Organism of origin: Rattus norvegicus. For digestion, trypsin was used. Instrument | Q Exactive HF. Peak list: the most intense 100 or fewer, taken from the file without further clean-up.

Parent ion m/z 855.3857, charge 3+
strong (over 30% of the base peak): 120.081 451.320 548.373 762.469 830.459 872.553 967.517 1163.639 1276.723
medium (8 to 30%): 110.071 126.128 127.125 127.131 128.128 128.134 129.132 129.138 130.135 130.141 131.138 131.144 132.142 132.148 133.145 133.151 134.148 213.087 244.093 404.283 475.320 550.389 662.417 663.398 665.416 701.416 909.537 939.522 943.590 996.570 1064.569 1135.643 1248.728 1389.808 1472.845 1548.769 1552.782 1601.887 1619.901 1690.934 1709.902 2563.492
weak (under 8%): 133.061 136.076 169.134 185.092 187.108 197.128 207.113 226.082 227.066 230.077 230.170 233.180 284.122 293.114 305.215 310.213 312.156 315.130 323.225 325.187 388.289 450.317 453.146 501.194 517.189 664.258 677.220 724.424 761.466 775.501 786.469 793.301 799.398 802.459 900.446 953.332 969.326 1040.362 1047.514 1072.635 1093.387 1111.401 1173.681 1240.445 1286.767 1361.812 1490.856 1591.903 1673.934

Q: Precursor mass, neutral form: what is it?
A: 2563.135 Da; that is (m/z − 1.00728) times 3.

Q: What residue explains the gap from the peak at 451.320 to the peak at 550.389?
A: The distance between the peaks is 99.069, which fits the residue mass of valine (V), 99.068.

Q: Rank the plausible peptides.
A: DQAGEYEC[Carbamidomethyl]SAENDVSFPDVK[TMTpro]
Probability: 99%

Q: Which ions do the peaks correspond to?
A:
120.08 → imm F
126.13 → tag reporter
127.13 → tag reporter
127.13 → tag reporter
128.13 → tag reporter
128.13 → tag reporter
129.13 → tag reporter
129.14 → tag reporter
130.14 → tag reporter
130.14 → tag reporter
131.14 → tag reporter
131.14 → tag reporter
132.14 → tag reporter
132.15 → tag reporter
133.15 → tag reporter
133.15 → tag reporter
134.15 → tag reporter
136.08 → imm Y
226.08 → b2-H2O
227.07 → b2-NH3
244.09 → b2
305.22 → intact tag
312.16 → int PDV
315.13 → b3
451.32 → y1
453.15 → int YEC[Carbamidomethyl]
501.19 → b5
550.39 → y2
664.26 → b6
665.42 → y3
762.47 → y4
793.30 → b7
909.54 → y5
953.33 → b8
996.57 → y6
1040.36 → b9
1093.39 → b10-H2O
1111.40 → b10
1240.45 → b11